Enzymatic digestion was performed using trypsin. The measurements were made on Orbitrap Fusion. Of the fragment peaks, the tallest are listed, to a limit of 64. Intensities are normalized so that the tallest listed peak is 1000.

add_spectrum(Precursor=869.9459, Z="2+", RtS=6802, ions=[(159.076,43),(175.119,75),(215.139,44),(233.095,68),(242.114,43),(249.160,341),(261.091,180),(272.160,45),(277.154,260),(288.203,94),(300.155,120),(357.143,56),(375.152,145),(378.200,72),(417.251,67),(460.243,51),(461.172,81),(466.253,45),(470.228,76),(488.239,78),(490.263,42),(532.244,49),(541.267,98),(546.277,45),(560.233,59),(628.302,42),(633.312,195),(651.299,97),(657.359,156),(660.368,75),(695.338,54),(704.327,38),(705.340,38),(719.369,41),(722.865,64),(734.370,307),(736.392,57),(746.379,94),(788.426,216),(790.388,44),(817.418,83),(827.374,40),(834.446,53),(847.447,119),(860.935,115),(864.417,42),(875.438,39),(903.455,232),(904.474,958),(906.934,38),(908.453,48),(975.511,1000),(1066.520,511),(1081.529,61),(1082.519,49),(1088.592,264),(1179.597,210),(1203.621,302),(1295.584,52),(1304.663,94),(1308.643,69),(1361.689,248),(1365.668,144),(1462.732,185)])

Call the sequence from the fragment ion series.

The precursor is at m/z 869.9459, its charge is 2+, and its neutral mass is 1737.877 Da.

From the C-terminus, the y series, with water plus one proton (19.018) as its origin:
y1 175.119: +156.101 = R
y2 288.203: +113.084 = L/I
y3 417.251: +129.048 = E
y5 633.312: +216.061 = maybe D + T, or E + S; order not shown
y6 734.370: +101.058 = T
y7 847.447: +113.077 = L/I
y8 904.474: +57.027 = G
y9 975.511: +71.037 = A
y10 1088.592: +113.081 = L/I
y11 1203.621: +115.029 = D
y12 1304.663: +101.042 = T
y13 1361.689: +57.026 = G
y14 1462.732: +101.043 = T
Subtracting the last y ion from MH+: 276.15 = maybe L/I + Y; order not shown

Reading the b ions from the N-terminus, with a proton (1.007) as the start:
b2 277.154: +276.147 = maybe L/I + Y; order not shown
b3 378.200: +101.046 = T
b? 651.299: +273.099 = maybe S + W; order not shown

Sequence with mass gaps: <gap 276.147>TGTDLAGLT<gap 216.061>ELR. L = Leu or Ile.

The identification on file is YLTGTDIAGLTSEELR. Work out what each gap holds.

The gap of 276.147 is YL, calculated 276.147.
The gap of 216.061 is SE, calculated 216.075.
Its calculated mass is 1737.878 Da, and the precursor gives 1737.877.

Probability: 0.99
Labelled peaks: internal-TG 159.08 | y1 175.12 | internal-LT 215.14 | a2 249.16 | internal-LTG 272.16 | b2 277.15 | y2 288.20 | internal-DIA 300.16 | internal-TGTD 375.15 | b3 378.20 | y3 417.25 | y5 633.31 | b6 651.30 | y14-H2O 2+ 722.87 | y6 734.37 | b7-H2O 746.38 | y15 2+ 788.43 | b8-H2O 817.42 | y7 847.45 | parent-H2O 2+ 860.94 | y8 904.47 | y9 975.51 | y10 1088.59 | y11 1203.62 | y12 1304.66 | y13 1361.69 | y14 1462.73